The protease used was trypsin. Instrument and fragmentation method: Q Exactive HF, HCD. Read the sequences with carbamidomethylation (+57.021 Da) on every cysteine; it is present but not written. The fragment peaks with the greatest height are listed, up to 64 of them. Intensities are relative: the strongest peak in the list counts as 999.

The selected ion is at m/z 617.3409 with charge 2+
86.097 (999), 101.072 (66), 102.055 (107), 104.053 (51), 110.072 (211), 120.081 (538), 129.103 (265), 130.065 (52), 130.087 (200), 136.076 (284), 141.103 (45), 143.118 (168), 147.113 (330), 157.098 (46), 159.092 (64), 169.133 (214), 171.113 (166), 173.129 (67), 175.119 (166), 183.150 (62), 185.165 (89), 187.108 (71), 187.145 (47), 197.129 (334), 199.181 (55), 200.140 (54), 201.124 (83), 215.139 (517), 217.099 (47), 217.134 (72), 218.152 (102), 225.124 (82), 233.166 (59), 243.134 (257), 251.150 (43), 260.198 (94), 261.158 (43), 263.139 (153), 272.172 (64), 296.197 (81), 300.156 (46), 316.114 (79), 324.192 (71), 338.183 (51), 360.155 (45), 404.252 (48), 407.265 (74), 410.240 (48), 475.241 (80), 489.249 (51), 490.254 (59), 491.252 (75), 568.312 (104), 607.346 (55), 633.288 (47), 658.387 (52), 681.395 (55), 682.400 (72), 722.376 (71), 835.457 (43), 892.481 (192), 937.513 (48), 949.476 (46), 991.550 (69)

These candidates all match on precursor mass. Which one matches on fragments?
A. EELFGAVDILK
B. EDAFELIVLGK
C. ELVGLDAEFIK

C: ELVGLDAEFIK.

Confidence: 99%
Assignments: 147.113 = y1 +K, 260.198 = y2 +I, 407.265 = y3 +F, 607.346 = y5 +AE, 722.376 = y6 +D, 835.457 = y7 +L, 892.481 = y8 +G, 991.550 = y9 +V, 243.134 = b2 +EL, 129.103 = y1-H2O, 130.087 = y1-NH3, 225.124 = b2-H2O, 324.192 = b3-H2O, 102.055 = a1, 215.139 = a2, 143.118 = internal-GL-CO, 157.098 = internal-VG, 171.113 = internal-GL, 233.166 = internal-FI-CO, 261.158 = internal-FI, 300.156 = internal-LDA, 316.114 = internal-DAE, 86.097 = imm. L/I, 120.081 = imm. F